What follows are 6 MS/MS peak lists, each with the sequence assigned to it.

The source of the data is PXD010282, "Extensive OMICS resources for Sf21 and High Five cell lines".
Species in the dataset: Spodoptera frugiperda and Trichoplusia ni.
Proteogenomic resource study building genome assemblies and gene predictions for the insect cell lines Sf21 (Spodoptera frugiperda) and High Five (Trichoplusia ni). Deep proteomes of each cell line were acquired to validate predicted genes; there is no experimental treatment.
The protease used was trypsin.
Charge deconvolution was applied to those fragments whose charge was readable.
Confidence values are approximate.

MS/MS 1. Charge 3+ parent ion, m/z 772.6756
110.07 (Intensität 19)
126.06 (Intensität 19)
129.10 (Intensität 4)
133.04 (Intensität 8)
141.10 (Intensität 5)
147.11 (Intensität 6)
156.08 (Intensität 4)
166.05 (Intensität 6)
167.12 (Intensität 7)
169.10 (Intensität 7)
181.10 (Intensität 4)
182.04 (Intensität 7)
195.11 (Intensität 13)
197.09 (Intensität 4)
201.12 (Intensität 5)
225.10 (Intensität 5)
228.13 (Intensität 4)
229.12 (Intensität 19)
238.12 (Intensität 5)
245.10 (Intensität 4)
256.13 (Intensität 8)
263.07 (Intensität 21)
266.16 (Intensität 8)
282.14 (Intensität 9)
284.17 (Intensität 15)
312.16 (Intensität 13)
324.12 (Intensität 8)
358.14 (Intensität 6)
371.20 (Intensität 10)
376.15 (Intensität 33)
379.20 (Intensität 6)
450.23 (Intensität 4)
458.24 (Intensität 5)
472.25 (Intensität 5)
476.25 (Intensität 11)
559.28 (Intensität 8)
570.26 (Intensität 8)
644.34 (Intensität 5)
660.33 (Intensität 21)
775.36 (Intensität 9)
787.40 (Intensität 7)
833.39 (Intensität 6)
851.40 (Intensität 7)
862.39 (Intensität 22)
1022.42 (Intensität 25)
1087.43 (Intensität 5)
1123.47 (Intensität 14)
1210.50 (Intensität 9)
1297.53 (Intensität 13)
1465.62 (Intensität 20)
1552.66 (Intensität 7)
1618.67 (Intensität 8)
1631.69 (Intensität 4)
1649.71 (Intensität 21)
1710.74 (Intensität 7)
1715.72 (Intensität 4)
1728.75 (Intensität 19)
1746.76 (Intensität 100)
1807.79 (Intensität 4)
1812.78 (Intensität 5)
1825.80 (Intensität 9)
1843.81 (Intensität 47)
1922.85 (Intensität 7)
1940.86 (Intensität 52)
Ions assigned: 1746.76 [y17]; 1940.86 [y19]; 1843.81 [y18]; 376.15 [b3]; 1022.42 [y9]; 862.39 [y8]; 660.33 [y6]; 1649.71 [y16]; 263.07 [int DM[+15.9949]]; 1465.62 [y14]; 1728.75 [y17-H2O]; 110.07 [imm(H)]; 229.12 [b2]; 284.17 [y2]; 1123.47 [y10]; 1297.53 [y12]; 312.16 [b3-CH4SO]; 195.11 [int PP]; 476.25 [int PPPPS]; 371.20 [y3]; 1825.80 [y18-H2O]; 775.36 [y7]; 282.14 [int PPS]; 1210.50 [y11]; 133.04 [imm(C(cam))]; 559.28 [y5]; 570.26 [b5]; 266.16 [y2-H2O]; 256.13 [int SPA]; 1552.66 [y15]; 1922.85 [y19-H2O]; 169.10 [int PA]; 167.12 [int PP-CO]; 851.40 [b8]; 379.20 [int PPPS]; 147.11 [y1]; 358.14 [b3-H2O]; 833.39 [b8-H2O]; 201.12 [a2]; 141.10 [int PA-CO]; 225.10 [int SH]; 472.25 [y4]; 238.12 [int SPA-H2O]; 450.23 [int PPSPA]; 129.10 [y1-H2O]; 1631.69 [y16-H2O]; 245.10 [int M[+15.9949]P]
Putative IDs: {"LDM[+15.9949]PPPPSPASSTC[+57.0215]SDTSTSHK": 0.99}

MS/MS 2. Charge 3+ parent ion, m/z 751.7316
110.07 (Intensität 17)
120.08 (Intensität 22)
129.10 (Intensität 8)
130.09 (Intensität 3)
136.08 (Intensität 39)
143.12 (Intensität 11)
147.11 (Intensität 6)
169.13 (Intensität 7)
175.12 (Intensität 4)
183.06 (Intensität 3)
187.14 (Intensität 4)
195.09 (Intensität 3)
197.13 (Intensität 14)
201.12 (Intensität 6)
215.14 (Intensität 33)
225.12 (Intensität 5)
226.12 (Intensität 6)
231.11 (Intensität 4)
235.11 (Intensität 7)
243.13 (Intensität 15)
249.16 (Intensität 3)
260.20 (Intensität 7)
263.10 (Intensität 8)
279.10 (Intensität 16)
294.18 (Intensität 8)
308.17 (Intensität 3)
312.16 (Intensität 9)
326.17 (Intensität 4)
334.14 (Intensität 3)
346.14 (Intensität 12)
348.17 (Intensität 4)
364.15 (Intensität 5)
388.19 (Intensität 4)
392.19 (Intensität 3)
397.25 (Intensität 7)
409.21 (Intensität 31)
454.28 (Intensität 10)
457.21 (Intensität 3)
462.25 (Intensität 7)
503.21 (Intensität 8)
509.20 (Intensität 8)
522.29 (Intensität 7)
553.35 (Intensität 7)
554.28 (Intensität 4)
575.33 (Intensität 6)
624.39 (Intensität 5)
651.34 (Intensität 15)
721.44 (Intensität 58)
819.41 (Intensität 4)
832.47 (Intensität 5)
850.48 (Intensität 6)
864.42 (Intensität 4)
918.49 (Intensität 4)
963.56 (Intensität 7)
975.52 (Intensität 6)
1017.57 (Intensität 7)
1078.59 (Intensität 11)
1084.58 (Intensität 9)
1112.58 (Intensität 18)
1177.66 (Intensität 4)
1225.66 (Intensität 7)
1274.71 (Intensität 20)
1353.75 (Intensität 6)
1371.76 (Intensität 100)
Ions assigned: 1371.76 [y13]; 721.44 [y7]; 136.08 [imm(Y)]; 215.14 [a2]; 409.21 [int PPVD]; 120.08 [imm(F)]; 1274.71 [y12]; 110.07 [imm(H)]; 279.10 [int YD]; 651.34 [int PPVDLE]; 243.13 [b2]; 197.13 [int PV]; 346.14 [int DFT-H2O]; 1078.59 [y10]; 454.28 [y4]; 312.16 [int PVD]; 294.18 [int PPV]; 129.10 [y1-H2O]; 503.21 [b4-H2O]; 263.10 [int DF]; 169.13 [int PV-CO]; 462.25 [int PAVGH]; 963.56 [y9]; 553.35 [y5]; 235.11 [int DF-CO]; 522.29 [int PPVDL]; 397.25 [y3]; 260.20 [y2]; 1353.75 [y13-H2O]; 147.11 [y1]; 575.33 [int PAVGHL]; 850.48 [y8]; 364.15 [int DFT]; 225.12 [b2-H2O]; 832.47 [y8-H2O]; 624.39 [y6]; 388.19 [b3-H2O]; 1177.66 [y11]; 864.42 [b7-H2O]; 130.09 [y1-NH3]; 195.09 [int GH]; 308.17 [int GHL]
Putative IDs: {"ELYDFTIPPVDLEPAVGHLK": 0.99}

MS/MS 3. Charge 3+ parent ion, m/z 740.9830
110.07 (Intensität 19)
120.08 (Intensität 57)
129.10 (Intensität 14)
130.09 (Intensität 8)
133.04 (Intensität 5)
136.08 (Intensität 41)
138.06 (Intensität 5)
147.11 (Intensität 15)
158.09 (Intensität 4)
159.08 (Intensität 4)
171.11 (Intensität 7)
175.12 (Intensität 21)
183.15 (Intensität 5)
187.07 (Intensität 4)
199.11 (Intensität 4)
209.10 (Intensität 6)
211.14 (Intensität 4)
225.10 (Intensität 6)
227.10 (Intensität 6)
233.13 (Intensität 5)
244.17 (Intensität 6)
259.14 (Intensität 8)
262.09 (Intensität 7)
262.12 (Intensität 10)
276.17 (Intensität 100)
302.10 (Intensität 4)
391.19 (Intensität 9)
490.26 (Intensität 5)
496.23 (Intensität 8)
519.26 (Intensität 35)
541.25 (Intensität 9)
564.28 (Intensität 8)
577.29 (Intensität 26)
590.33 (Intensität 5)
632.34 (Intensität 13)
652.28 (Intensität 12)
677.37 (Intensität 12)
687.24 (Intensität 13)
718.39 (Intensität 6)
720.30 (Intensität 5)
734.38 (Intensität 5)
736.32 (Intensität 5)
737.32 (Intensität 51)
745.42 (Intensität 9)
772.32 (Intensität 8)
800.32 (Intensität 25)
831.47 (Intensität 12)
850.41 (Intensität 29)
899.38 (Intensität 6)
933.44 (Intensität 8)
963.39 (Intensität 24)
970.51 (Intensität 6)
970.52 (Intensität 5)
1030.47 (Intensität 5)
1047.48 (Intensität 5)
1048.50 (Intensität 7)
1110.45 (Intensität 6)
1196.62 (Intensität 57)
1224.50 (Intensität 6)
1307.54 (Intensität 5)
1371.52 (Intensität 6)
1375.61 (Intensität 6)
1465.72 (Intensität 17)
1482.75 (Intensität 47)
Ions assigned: 276.17 [y2]; 120.08 [imm(F)]; 737.32 [y6]; 136.08 [imm(Y)]; 850.41 [y7]; 577.29 [y5]; 800.32 [b7]; 963.39 [b8]; 175.12 [y1]; 110.07 [imm(H)]; 687.24 [b6]; 262.12 [int FN]; 391.19 [y3]; 933.44 [y8-CH4SO]; 259.14 [y2-NH3]; 262.09 [int NM[+15.9949]]; 1224.50 [b10]; 1371.52 [b11]; 225.10 [int HS]; 899.38 [b8-CH4SO]; 1110.45 [b9]; 720.30 [y6-NH3]; 490.26 [y4]; 736.32 [b7-CH4SO]; 1307.54 [b11-CH4SO]; 1047.48 [y9-CH4SO]; 133.04 [imm(C(cam))]; 158.09 [y1-NH3]
Putative IDs: {"AM[+15.9949]EHSDIYFNM[+15.9949]LC[+57.0215]SVDTR": 0.99}

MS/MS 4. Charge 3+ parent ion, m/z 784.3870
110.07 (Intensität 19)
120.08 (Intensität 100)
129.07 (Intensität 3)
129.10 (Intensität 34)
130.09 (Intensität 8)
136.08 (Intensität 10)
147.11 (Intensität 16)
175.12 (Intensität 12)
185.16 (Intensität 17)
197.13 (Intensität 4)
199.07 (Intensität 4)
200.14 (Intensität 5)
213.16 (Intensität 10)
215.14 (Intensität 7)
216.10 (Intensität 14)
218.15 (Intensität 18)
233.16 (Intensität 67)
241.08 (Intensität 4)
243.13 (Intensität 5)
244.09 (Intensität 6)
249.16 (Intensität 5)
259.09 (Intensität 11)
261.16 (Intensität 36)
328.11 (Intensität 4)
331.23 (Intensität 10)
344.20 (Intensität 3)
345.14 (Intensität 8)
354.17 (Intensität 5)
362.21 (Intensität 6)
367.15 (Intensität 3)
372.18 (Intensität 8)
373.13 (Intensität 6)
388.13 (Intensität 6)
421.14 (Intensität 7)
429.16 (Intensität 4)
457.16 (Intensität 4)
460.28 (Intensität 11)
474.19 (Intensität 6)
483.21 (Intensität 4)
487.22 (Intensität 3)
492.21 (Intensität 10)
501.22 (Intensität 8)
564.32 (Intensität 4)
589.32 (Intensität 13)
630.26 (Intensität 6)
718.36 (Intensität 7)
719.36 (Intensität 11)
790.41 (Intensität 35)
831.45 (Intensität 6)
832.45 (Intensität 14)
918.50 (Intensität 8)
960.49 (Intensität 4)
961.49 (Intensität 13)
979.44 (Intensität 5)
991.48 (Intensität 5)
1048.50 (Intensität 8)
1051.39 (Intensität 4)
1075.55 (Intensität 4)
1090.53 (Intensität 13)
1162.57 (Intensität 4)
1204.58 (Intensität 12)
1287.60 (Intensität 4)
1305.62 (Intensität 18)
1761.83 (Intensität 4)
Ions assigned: 120.08 [imm(F)]; 790.41 [y6]; 110.07 [imm(H)]; 185.16 [a2]; 175.12 [y1]; 213.16 [b2]; 918.50 [y7]; 372.18 [int EEI]; 354.17 [int EEI-H2O]; 1761.83 [y14]; 564.32 [y4]
Putative IDs: {"IVFTEHC[+57.0215]FNDAVKPEEIFR": 0.90}

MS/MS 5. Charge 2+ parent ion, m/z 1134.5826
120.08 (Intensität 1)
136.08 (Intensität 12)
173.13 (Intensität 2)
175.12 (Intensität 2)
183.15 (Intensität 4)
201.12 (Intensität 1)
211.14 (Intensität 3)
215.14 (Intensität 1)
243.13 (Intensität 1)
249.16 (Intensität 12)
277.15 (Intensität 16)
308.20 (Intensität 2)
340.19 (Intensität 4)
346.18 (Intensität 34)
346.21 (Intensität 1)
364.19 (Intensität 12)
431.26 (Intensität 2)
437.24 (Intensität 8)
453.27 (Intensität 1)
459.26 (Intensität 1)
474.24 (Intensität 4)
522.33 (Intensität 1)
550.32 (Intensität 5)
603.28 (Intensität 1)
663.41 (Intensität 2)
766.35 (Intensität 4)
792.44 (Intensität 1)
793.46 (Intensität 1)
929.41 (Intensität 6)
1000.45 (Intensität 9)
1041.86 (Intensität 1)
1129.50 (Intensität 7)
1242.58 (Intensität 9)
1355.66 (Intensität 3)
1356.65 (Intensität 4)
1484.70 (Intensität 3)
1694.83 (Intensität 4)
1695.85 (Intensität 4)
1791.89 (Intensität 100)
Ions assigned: 1791.89 [y15]; 346.18 [b3-H2O]; 277.15 [b2]; 249.16 [a2]; 364.19 [b3]; 136.08 [imm(Y)]; 1242.58 [y10]; 1000.45 [y8]; 437.24 [int PPLE]; 1129.50 [y9]; 929.41 [y7]; 550.32 [int PPLEL]; 474.24 [y4]; 766.35 [y6]; 1694.83 [y14]; 183.15 [int IP-CO]; 340.19 [int PLE]; 1484.70 [y12]; 211.14 [int IP]; 1355.66 [y11]; 663.41 [int PPLELL]; 308.20 [int IPP]; 173.13 [int LS-CO]; 175.12 [y1]; 243.13 [int LE]; 215.14 [int LE-CO]; 201.12 [int LS]; 459.26 [b4-H2O]; 453.27 [int PLEL]; 603.28 [y5]
Putative IDs: {"YLSIPPLELLEAYYENQGR": 0.99}

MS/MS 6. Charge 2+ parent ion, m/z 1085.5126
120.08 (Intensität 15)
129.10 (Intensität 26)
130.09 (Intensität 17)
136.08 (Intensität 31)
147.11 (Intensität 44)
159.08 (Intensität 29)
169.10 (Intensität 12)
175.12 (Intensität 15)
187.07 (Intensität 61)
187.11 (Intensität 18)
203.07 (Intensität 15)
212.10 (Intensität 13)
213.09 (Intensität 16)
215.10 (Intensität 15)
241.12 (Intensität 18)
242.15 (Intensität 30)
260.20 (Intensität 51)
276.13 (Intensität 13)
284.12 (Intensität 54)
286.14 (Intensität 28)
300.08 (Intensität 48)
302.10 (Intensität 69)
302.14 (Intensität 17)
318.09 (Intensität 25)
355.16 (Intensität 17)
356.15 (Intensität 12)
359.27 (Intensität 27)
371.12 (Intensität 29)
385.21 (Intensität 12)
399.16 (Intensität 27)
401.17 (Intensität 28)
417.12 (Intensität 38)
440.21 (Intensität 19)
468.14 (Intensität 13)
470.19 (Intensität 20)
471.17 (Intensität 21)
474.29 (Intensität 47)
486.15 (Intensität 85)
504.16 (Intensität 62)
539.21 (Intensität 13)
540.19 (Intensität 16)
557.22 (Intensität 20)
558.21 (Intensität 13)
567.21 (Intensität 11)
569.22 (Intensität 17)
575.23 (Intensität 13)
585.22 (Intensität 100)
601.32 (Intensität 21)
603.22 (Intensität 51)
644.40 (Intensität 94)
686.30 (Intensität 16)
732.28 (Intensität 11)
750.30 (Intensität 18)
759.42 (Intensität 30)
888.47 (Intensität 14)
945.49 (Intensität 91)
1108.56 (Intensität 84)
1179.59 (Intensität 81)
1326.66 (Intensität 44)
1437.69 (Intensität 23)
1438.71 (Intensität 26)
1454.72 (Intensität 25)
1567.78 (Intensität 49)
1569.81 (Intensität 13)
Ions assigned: 585.22 [b6-H2O]; 644.40 [y6]; 945.49 [y9]; 486.15 [b5-H2O]; 1108.56 [y10]; 1179.59 [y11]; 302.10 [b3]; 504.16 [b5]; 187.07 [b2]; 284.12 [int DSV-H2O]; 603.22 [b6]; 260.20 [y2]; 300.08 [int DDS-H2O]; 474.29 [y4]; 1326.66 [y12]; 147.11 [y1]; 417.12 [b4]; 136.08 [imm(Y)]; 242.15 [int IQ]; 759.42 [y7]; 159.08 [a2]; 286.14 [int DGL]; 401.17 [int DGLD]; 359.27 [y3]; 129.10 [y1-H2O]; 1454.72 [y13]; 318.09 [int DDS]; 1437.69 [y13-NH3]; 187.11 [int SV]; 130.09 [y1-NH3]; 302.14 [int DSV]; 215.10 [int DV]; 120.08 [imm(F)]; 203.07 [int DS]; 888.47 [y8]; 276.13 [int QF]; 385.21 [int GLDV]; 169.10 [int SV-H2O]
Putative IDs: {"DADDSVIQFAYGEDGLDVLK": 0.99}